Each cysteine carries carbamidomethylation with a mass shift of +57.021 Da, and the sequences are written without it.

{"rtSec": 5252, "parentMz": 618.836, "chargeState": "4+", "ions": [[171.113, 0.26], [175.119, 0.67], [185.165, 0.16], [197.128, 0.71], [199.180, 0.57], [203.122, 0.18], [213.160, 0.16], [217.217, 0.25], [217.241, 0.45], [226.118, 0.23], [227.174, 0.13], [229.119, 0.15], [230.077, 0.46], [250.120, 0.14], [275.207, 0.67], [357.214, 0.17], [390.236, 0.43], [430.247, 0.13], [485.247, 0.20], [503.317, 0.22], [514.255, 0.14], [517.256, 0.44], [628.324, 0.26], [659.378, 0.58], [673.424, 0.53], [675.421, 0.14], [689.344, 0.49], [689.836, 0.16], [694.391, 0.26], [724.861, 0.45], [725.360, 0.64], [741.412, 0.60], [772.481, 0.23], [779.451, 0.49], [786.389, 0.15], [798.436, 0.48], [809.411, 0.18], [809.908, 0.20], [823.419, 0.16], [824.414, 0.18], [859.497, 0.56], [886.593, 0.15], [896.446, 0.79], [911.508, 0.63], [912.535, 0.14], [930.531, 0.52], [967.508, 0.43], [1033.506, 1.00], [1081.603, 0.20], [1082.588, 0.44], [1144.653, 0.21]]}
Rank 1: LLDNYPQHSFITLASLNLKER
ID confidence: high
Molecular formula: C112H178N30O33
Backbone bonds with an ion: 7 of 20
Neutral mass: 2471.315 Da
Explained peaks: 175.119 y1 | 199.180 a2 | 227.174 b2 | 430.247 y7^2 | 485.247 int(HSFI) | 659.378 y5 | 694.391 y12-17^2 | 772.481 y6 | 859.497 y7 | 912.535 y8-18 | 930.531 y8 | 1144.653 y10

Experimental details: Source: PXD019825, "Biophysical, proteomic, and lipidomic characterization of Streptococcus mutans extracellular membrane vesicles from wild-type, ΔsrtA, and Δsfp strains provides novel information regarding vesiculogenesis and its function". The sample derives from Streptococcus mutans serotype C. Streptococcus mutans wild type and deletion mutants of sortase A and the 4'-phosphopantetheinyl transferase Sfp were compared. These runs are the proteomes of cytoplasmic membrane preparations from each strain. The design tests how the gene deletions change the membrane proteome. The sample: material: cytoplasmic membrane; medium: Terleckyj defined medium; genotype: sfp deletion. Protease: trypsin. The mass spectrometer used for acquisition was Q Exactive HF.